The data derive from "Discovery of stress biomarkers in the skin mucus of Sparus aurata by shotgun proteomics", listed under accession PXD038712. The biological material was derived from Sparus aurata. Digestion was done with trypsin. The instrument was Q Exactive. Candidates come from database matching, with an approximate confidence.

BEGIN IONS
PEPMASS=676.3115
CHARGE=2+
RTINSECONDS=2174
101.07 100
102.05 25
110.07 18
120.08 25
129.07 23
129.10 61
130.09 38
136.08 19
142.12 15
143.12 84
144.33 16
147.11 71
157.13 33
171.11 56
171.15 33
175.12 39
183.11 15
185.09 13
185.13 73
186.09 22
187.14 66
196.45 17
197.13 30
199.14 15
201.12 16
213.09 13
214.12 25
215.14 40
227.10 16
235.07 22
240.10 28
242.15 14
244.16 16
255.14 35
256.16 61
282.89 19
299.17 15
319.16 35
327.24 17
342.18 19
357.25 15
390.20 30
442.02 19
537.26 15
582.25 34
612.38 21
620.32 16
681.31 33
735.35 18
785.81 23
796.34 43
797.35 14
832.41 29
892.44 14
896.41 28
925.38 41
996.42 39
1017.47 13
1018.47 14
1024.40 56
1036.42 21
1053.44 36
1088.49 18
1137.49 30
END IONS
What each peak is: 147.11: y1 +K, 319.16: y3 +GD, 390.20: y4 +A, 537.26: y5 +F, 681.31: y7 +GS, 796.34: y8 +D, 925.38: y9 +E, 1053.44: y10 +Q, 171.11: b2 +GL, 299.17: b3 +Q, 129.10: y1-18, 130.09: y1-17, 1036.42: y10-17, 582.25: y11-18^2+, 143.12: a2, 101.07: Q immonium, 102.05: E immonium, 120.08: F immonium
Assignment: GLQQEDGSFAGDK (prob. 99%)
Chemical formula: C56H86N16O23
Calculated monoisotopic mass: 1350.6052 Da
Precursor mass error: +2.4 ppm
Matched intensity: 40%
Cleavages seen: 9 of 12
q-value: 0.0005
Protein: Geranylgeranyl transferase type-2 subunit beta (RABGGTB, A0A671WIG0)
Position in protein: 164-176
Organism: Sparus aurata
Measured neutral mass: 1350.608 Da
Order not fixed by the main ion series: G1-L2, G7-S8, G11-D12